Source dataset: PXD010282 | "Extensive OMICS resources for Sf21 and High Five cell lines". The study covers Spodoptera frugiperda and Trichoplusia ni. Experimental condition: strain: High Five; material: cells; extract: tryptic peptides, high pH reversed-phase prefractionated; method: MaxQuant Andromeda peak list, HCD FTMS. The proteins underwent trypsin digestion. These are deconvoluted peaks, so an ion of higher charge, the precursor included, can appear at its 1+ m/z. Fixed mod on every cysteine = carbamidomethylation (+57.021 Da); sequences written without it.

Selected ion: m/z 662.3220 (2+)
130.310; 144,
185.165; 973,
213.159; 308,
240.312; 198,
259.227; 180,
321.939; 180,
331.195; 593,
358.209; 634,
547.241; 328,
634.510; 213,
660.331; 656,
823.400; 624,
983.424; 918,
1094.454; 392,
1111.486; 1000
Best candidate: VLQCYSTNPNK
Match probability: 0.99
Formula: C56H90N16O19S | Calculated monoisotopic mass: 1322.6289 Da | Matched intensity: 79% | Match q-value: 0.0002 | Measured neutral mass: 1322.629 Da
Fragment assignments:
358.209	y3
660.331	y6
823.400	y7
983.424	y8
1111.486	y9
213.159	b2
1094.454	y9-NH3
547.241	y9-H2O++
185.165	a2